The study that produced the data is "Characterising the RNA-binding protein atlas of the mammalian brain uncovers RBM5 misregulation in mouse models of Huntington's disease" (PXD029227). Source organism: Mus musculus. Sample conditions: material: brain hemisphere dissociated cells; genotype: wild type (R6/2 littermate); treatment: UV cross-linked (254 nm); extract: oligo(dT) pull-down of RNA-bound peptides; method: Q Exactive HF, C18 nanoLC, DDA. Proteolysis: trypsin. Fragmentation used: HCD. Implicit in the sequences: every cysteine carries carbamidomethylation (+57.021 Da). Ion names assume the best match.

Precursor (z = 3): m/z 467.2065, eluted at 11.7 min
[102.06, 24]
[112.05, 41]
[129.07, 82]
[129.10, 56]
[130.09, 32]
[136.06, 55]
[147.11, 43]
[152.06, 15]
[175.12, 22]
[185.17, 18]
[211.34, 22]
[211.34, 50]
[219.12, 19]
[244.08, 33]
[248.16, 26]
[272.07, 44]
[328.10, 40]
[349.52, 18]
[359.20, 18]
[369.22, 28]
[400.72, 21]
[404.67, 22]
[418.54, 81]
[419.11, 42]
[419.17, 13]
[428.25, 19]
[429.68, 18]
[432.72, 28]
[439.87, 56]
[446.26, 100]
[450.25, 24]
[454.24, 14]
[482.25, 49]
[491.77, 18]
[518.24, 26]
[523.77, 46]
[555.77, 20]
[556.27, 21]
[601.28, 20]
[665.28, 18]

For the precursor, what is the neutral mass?
A neutral mass of 1398.598 Da follows from (m/z − 1.00728) × 3.

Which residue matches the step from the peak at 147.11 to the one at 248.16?
The gap amounts to 101.05; the matching residue is threonine (T) at residue mass 101.05.

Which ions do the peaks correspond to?
446.26 = y4 | 129.10 = y1-H2O | 482.25 = y8++ | 523.77 = y9-CH4SO++ | 272.07 = b2-H2O | 147.11 = y1 | 419.11 = b3-H2O | 130.09 = y1-NH3 | 432.72 = y7++ | 248.16 = y2 | 518.24 = int. VM[+15.9949]RD | 450.25 = y8-CH4SO++ | 102.06 = a1 | 400.72 = y7-CH4SO++ | 556.27 = y9++ isotope | 555.77 = y9++ | 428.25 = y4-H2O | 359.20 = y6++ | 419.17 = int. M[+15.9949]RD

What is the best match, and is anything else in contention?
ECM[+15.9949]VM[+15.9949]RDPTTK, probability 0.99

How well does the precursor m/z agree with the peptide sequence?
We calculate m/z 467.2053, so the error is +2.5 ppm.

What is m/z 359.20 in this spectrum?
The signal at m/z 359.20 is annotated y6++: the last 6 residues (RDPTTK), charge 2+.